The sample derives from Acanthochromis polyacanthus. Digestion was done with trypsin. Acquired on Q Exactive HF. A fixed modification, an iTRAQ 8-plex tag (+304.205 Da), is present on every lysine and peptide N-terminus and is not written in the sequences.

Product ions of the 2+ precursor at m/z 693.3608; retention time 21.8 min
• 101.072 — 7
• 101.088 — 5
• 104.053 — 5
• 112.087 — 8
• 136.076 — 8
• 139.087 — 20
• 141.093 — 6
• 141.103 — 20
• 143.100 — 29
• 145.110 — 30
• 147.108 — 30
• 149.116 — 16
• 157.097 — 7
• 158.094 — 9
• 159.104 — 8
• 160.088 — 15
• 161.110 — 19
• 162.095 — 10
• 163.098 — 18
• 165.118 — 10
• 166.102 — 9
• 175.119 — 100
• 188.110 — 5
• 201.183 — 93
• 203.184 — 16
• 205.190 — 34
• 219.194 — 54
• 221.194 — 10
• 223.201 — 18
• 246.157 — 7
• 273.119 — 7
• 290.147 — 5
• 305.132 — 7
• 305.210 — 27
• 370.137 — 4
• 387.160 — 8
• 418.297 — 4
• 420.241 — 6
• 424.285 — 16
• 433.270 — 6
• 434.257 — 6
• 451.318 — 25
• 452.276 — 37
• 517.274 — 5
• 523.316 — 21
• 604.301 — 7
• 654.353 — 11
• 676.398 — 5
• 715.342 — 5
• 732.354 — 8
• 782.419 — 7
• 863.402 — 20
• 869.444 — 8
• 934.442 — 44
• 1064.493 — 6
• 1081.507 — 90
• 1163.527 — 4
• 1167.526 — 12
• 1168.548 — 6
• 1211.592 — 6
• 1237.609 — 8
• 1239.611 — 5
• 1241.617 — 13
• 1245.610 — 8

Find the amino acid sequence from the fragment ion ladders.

Precursor: m/z 693.3608; charge: 2+; neutral mass: 1384.707 Da.

The y ions, taken from the C-terminus, build up from water plus a proton (19.018):
y1 175.119: +156.101 = R
y2 290.147: +115.028 = D
y4 517.274: +227.127 = a mass that would fit A + R, or L/I + N, or Q + V
y5 604.301: +87.027 = S
y6 732.354: +128.053 = Q
y7 863.402: +131.048 = M
y8 934.442: +71.040 = A
From the last y ion to the intact peptide (MH+): 451.27 = F with the terminal +304.21

b ions in order from the N-terminus, measured from a proton (1.007):
b1 452.276: +451.269 = F with the terminal +304.21
b2 523.316: +71.040 = A
b3 654.353: +131.037 = M
b4 782.419: +128.066 = Q
b5 869.444: +87.025 = S
b 1211.592: +342.148 = a stretch of undetermined residues
Subtracting water and the last b ion from MH+: 156.11 = R

Reading, N- to C-terminus: FAMQS{227.127}DR (unresolved stretches are given as masses).

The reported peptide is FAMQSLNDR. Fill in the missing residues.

LN accounts for the 227.127 gap (calc. 227.127).
The peptide's calculated mass is 1384.708 Da.

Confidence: 0.99
Peak annotations:
175.119 y1
290.147 y2
517.274 y4
604.301 y5
732.354 y6
863.402 y7
934.442 y8
452.276 b1
523.316 b2
654.353 b3
782.419 b4
869.444 b5
1211.592 b8
158.094 y1-NH3
273.119 y2-NH3
387.160 y3-NH3
715.342 y6-NH3
424.285 a1
101.072 immonium Q
104.053 immonium M
112.087 immonium R-NH3
305.210 cleaved tag